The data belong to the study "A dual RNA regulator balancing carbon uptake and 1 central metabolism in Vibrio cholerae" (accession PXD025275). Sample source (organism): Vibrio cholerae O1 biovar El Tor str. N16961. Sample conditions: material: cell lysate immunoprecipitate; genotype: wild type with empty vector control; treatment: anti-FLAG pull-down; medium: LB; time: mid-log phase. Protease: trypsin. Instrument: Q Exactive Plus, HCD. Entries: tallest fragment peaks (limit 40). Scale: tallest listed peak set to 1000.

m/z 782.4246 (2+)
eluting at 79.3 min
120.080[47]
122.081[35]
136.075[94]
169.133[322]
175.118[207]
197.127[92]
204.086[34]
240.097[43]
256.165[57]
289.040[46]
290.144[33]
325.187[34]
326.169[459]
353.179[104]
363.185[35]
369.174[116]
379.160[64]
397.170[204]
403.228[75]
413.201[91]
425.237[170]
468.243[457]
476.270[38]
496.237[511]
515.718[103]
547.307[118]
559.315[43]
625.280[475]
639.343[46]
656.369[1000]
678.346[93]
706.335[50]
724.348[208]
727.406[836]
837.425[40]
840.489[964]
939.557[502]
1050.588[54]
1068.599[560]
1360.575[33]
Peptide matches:
#1 [-17.0265]-QTSPVEVIAPGVIDR, 99%
Precursor error: +2.7 ppm | Backbone bonds with an ion: 10 of 14 | Protein: ATP synthase subunit alpha (atpA, Q9KNH3) | Measured neutral mass: 1562.835 Da | Order taken from the database: Q1-P4, G11-V12
Identified fragments: 169.133 -> PV-CO internal; 175.118 -> y(1); 197.127 -> PV internal; 290.144 -> y(2); 325.187 -> APGV internal; 326.169 -> PVE internal; 369.174 -> a(4); 379.160 -> b(4)-H2O; 397.170 -> b(4); 403.228 -> y(3); 413.201 -> SPVE internal; 425.237 -> PVEV internal; 468.243 -> a(5); 496.237 -> b(5); 559.315 -> y(5); 625.280 -> b(6); 639.343 -> y(6)-NH3; 656.369 -> y(6); 706.335 -> b(7)-H2O; 724.348 -> b(7); 727.406 -> y(7); 837.425 -> b(8); 840.489 -> y(8); 939.557 -> y(9); 1050.588 -> y(10)-H2O; 1068.599 -> y(10)